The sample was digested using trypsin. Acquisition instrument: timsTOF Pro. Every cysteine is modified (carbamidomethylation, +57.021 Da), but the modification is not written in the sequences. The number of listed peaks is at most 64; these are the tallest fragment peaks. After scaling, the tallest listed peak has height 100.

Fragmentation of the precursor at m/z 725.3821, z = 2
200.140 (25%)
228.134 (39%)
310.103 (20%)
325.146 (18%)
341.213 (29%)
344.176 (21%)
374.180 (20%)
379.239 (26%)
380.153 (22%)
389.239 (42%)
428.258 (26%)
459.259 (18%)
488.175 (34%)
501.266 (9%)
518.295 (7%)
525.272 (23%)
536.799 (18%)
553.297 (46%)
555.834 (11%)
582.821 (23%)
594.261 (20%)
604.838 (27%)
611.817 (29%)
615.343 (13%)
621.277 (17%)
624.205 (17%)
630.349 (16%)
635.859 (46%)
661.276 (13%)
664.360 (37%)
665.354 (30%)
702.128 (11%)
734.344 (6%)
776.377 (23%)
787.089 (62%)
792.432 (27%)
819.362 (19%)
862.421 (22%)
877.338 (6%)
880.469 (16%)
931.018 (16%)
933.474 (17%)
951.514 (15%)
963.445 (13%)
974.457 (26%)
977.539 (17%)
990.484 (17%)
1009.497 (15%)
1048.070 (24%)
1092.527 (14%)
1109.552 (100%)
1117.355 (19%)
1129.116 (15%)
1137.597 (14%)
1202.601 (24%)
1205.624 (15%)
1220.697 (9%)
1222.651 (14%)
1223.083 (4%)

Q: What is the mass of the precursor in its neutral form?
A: It is 1448.750 Da, since (m/z − 1.00728) × 2 gives that value.

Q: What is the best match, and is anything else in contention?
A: NLITESQFQEIK
Reliability: 0.99

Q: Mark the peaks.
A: 1109.552 [y9] | 553.297 [b5-H2O] | 389.239 [y3] | 228.134 [b2] | 664.360 [y5] | 341.213 [b3] | 611.817 [y10 2+] | 792.432 [y6] | 200.140 [a2] | 862.421 [y7-NH3] | 933.474 [b8] | 990.484 [y8-H2O] | 1205.624 [y10-NH3] | 1092.527 [y9-NH3] | 1222.651 [y10]

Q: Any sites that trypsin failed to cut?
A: Zero.

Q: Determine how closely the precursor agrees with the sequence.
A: Calculated m/z: 725.3828; error: -1.0 ppm.